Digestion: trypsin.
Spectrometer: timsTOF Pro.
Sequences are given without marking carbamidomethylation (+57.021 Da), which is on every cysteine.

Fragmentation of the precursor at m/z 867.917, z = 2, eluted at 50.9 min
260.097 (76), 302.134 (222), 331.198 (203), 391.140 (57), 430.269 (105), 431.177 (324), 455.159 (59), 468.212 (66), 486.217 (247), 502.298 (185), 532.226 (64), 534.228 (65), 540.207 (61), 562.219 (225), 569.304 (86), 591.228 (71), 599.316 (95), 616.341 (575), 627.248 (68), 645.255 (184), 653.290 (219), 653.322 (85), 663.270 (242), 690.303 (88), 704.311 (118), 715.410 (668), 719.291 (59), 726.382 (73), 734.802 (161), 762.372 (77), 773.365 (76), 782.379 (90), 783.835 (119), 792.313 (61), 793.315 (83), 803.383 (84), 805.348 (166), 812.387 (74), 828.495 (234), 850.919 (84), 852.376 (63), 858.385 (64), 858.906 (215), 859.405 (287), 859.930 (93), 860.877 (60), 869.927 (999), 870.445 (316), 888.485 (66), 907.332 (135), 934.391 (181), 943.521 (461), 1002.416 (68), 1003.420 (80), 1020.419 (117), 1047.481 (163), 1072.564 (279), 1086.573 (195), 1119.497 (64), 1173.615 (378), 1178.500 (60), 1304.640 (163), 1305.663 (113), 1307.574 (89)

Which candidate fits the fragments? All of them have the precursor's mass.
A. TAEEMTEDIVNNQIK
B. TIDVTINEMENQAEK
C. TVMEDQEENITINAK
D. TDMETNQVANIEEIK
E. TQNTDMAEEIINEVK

The peptide is TAEEMTEDIVNNQIK (A).

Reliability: firm
Matched peaks: y4 = 502.298, y5 = 616.341, y6 = 715.410, y7 = 828.495, y8 = 943.521, y9 = 1072.564, y10 = 1173.615, y11 = 1304.640, b3 = 302.134, b4 = 431.177, b5 = 562.219, b6 = 663.270, b7 = 792.313, b8 = 907.332, b9 = 1020.419, b10 = 1119.497, y5-NH3 = 599.316, y13-NH3(2+) = 773.365, b6-H2O = 645.255, b9-H2O = 1002.416, precursor-H2O(2+) = 858.906, precursor-NH3(2+) = 859.405, b9-H2O M+1 = 1003.420